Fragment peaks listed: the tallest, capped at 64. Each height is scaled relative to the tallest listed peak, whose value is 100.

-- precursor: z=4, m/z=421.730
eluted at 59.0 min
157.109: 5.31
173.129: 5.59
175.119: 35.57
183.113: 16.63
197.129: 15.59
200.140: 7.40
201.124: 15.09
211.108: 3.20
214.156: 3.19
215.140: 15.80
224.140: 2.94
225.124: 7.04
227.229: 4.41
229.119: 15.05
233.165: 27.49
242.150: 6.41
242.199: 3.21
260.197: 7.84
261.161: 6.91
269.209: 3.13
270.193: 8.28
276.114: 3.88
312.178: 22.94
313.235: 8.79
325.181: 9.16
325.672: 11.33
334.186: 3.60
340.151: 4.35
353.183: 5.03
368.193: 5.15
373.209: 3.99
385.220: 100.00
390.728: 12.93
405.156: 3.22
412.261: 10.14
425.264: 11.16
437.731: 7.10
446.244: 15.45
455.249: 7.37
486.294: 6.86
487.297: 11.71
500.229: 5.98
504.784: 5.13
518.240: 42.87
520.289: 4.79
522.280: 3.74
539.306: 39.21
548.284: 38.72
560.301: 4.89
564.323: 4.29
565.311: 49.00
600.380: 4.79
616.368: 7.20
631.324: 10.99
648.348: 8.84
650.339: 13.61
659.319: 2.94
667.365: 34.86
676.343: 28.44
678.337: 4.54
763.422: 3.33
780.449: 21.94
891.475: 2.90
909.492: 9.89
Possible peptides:
1) RLDYQVELQNLHR | high, 99%
Modified residues: none; Matched intensity: 61%; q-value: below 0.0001; Residues whose order the peaks leave open: R1-L2
Labelled peaks:
* 157.109 = y1-18
* 175.119 = y1
* 201.124 = internal LD-28
* 214.156 = internal LQ-28
* 229.119 = internal LD
* 242.150 = internal LQ
* 242.199 = a2
* 270.193 = b2
* 312.178 = y2
* 325.672 = y5-17^2
* 334.186 = y5^2
* 368.193 = b3-17
* 385.220 = b3
* 390.728 = y6^2
* 425.264 = y3
* 446.244 = y7-18^2
* 455.249 = y7^2
* 504.784 = y8^2
* 520.289 = a4
* 522.280 = y4-17
* 539.306 = y4
* 548.284 = b4
* 560.301 = y9-17^2
* 648.348 = a5
* 650.339 = y10^2
* 659.319 = b5-17
* 667.365 = y5
* 676.343 = b5
* 763.422 = y6-17
* 780.449 = y6
* 891.475 = y7-18
* 909.492 = y7

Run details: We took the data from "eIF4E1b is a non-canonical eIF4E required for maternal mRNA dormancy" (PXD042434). This sample is of Danio rerio origin. Digestion enzyme: trypsin. Ion dissociation was performed by HCD.